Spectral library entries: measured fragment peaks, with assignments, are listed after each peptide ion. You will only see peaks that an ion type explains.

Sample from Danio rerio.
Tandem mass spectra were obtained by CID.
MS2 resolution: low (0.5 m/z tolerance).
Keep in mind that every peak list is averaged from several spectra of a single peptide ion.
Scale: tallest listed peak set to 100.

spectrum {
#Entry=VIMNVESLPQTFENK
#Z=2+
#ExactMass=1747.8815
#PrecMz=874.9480
372.20,5 <y3-H2O>;
390.20,5 <y3>;
458.20,4 <b4>;
537.20,6 <y4>;
540.20,5 <b5-NH3>;
638.40,7 <y5>;
669.40,6 <b6-NH3>;
686.40,6 <b6>;
756.40,11 <b7-NH3>;
757.40,5 <b7-NH3 isotope>;
846.40,8 <y7-NH3>;
847.40,5 <y7-NH3 isotope>;
863.40,100 <y7>;
864.60,40 <y7 isotope>;
866.00,14 <p-H2O++>;
868.60,10 <b8-H2O>;
886.60,10 <b8>;
976.60,9 <y8>;
1063.60,17 <y9>;
1064.60,9 <y9 isotope>;
1111.60,4 <b10>;
1192.60,19 <y10>;
1193.60,13 <y10 isotope>;
1291.80,4 <y11>;
1359.60,5 <b12>;
1405.80,5 <y12>
}
Confidence in the match: near certain

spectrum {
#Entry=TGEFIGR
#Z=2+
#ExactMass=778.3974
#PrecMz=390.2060
131.00,7 <a2>;
159.00,22 <b2>;
175.00,9 <y1>;
232.00,41 <y2>;
270.00,12 <b3-H2O>;
288.00,24 <b3>;
345.20,46 <y3>;
381.20,40 <p-H2O++>;
417.20,7 <b4-H2O>;
435.20,19 <b4>;
492.40,100 <y4>;
493.40,21 <y4 isotope>;
530.20,7 <b5-H2O>;
548.40,15 <b5>;
621.40,42 <y5>;
622.40,17 <y5 isotope>;
678.40,9 <y6>
}
Confidence in the match: near certain

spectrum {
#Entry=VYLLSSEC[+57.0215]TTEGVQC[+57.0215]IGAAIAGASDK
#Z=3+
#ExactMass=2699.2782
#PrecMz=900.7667
349.00,30 <y3>;
420.20,25 <y4>;
477.20,100 <y5>;
478.20,19 <y5 isotope>;
548.20,44 <y6>;
631.20,24 <y13++>;
661.40,15 <y7>;
732.40,22 <y8>;
860.40,44 <y10>;
861.40,21 <y10 isotope>;
864.60,19 <b15++>;
875.40,15 <y18++>;
894.80,21 <p-H2O+++>;
985.40,18 <b18++>;
1020.40,36 <b19++>;
1077.40,37 <b20++>;
1106.40,21 <y22++>;
1113.00,100 <b21++>;
1176.60,19 <b23++>;
1220.00,16 <b24++ or y24++>;
1265.60,13 <b11-H2O>
}
Confidence in the match: near certain

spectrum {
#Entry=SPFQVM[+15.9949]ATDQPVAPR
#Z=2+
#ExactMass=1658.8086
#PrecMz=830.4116
272.00,18 <y2>;
314.00,19 <b3-H2O>;
325.20,16 <y3-H2O>;
343.20,30 <y3>;
442.20,12 <y4 or b4-H2O>;
531.40,18 <a5>;
539.40,100 <y5>;
540.40,30 <y5 isotope>;
649.40,11 <y6-H2O>;
650.40,22 <y6-NH3>;
667.40,89 <y6>;
668.60,13 <y6 isotope>;
782.40,35 <y7>;
783.40,11 <y7 isotope>;
821.40,38 <p-H2O++>;
861.40,20 <b8-NH3>;
954.40,29 <y9>;
993.40,34 <b9>;
1101.60,22 <y10>;
1121.40,25 <b10>;
1317.80,25 <b12>;
1388.60,47 <b13>;
1389.60,20 <b13 isotope>
}
Confidence in the match: near certain

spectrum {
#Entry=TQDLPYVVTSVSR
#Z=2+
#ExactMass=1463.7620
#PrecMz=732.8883
230.00,13 <b2>;
262.00,6 <y2>;
328.20,5 <b3-NH3>;
345.20,19 <b3>;
430.40,8 <a4 or y4-H2O>;
440.20,14 <b4-H2O>;
448.40,8 <y4>;
458.20,23 <b4>;
459.20,7 <b4 isotope>;
549.40,24 <y5>;
561.00,4 <y10++>;
648.40,19 <y6>;
747.60,6 <y7>;
817.40,8 <b7>;
898.40,6 <b8-H2O>;
916.40,9 <b8>;
1007.80,100 <y9>;
1120.80,6 <y10>;
1185.80,4 <b11-H2O>;
1235.80,24 <y11>;
1236.80,6 <y11 isotope>
}
Confidence in the match: near certain